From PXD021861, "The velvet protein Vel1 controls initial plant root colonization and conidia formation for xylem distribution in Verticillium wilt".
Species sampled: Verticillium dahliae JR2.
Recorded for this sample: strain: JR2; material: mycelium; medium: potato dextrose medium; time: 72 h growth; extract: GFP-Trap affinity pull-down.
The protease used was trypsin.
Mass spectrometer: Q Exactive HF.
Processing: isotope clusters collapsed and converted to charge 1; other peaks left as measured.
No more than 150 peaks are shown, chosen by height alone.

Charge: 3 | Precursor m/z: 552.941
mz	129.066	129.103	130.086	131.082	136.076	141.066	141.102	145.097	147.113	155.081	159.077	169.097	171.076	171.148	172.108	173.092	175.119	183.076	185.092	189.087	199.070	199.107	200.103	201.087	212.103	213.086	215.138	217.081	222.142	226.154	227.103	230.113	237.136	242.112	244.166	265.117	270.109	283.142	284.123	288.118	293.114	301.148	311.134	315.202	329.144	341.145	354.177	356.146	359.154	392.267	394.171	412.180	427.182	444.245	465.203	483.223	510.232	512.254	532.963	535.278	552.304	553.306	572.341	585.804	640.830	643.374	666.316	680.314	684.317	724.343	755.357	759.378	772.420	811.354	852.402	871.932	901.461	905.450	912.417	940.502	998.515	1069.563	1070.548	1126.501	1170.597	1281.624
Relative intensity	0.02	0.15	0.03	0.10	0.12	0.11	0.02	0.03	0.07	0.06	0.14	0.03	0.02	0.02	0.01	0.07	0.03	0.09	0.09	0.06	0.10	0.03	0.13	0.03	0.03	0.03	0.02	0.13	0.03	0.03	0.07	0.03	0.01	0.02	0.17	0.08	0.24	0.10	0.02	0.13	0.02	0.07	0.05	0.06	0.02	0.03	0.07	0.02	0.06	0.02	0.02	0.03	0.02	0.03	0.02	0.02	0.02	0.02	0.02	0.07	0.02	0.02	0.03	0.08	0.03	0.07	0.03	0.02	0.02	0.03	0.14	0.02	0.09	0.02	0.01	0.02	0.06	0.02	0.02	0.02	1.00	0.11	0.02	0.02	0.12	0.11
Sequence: ASEAQTAPEEAKEAPK [0.99]
Modified residues: none | Formula: C69H113N19O28 | Share of listed intensity explained: 79% | Cleavages seen: 14 of 15 | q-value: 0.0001 | Precursor neutral mass: 1655.801 Da | Order not fixed by the main ion series: A1-S2
Fragment assignments: 998.515 -> y9 | 270.109 -> b3-H2O | 244.166 -> y2 | 129.103 -> y1-H2O | 159.077 -> b2 | 217.081 -> int SE | 288.118 -> b3 | 200.103 -> int AQ | 1170.597 -> y11 | 1069.563 -> y10 | 141.066 -> b2-H2O | 1281.624 -> y12-NH3 | 131.082 -> a2 | 199.070 -> int SE-H2O | 283.142 -> int AQT-H2O | 772.420 -> y7 | 183.076 -> int EA-H2O | 585.804 -> y11²⁺ | 227.103 -> int PE | 147.113 -> y1 | 173.092 -> int TA | 535.278 -> y10²⁺ | 643.374 -> y6 | 301.148 -> int AQT | 189.087 -> int SE-CO | 315.202 -> y3 | 901.461 -> y8 | 359.154 -> b4 | 155.081 -> int TA-H2O | 311.134 -> int EAQ-H2O | 201.087 -> int EA | 230.113 -> int QT | 226.154 -> y2-H2O | 145.097 -> int TA-CO | 199.107 -> int PE-CO | 169.097 -> int AP | 130.086 -> y1-NH3 | 212.103 -> int QT-H2O | 640.830 -> y12-H2O²⁺ | 341.145 -> b4-H2O | 572.341 -> y5 | 444.245 -> y4 | 329.144 -> int EAQ | 427.182 -> int APEE | 684.317 -> int PEEAKE | 356.146 -> int PEE | 141.102 -> int AP-CO | 172.108 -> int AQ-CO